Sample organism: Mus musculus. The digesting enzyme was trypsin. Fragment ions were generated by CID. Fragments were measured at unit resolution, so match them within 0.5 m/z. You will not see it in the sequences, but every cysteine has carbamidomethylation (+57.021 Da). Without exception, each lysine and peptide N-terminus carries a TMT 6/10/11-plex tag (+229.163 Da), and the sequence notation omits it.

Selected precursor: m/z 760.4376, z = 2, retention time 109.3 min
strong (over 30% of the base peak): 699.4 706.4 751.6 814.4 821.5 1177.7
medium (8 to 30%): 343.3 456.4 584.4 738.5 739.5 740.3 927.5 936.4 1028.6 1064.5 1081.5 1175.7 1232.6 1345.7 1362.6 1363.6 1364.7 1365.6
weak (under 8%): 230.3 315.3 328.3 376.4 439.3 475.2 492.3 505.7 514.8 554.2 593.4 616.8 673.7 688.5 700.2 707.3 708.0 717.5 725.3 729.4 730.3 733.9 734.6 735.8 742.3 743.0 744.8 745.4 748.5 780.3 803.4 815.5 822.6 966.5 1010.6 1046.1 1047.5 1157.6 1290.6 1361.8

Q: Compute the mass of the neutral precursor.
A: That works out to 1518.861 Da: (m/z − 1.00728) × 2.

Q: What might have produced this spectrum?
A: LLQDDITFGLR, confident, 99%

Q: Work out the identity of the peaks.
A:
y(4): 492.3
y(5) +T: 593.4
y(6) +I: 706.4
y(7) +D: 821.5
y(8) +D: 936.4
y(9) +Q: 1064.5
y(10) +L: 1177.7
b(1) +L: 343.3
b(2) +L: 456.4
b(3) +Q: 584.4
b(4) +D: 699.4
b(5) +D: 814.4
b(6) +I: 927.5
b(7) +T: 1028.6
b(8) +F: 1175.7
b(9) +G: 1232.6
b(10) +L: 1345.7
y(4)-NH3: 475.2
y(6)-H2O: 688.5
y(7)-H2O: 803.4
y(9)-NH3: 1047.5
b(2)-NH3: 439.3
b(7)-H2O: 1010.6
b(8)-H2O: 1157.6
a(1): 315.3
precursor-H2O^2: 751.6
b(4) isotope: 700.2
y(6) isotope: 707.3
b(5) isotope: 815.5
y(7) isotope: 822.6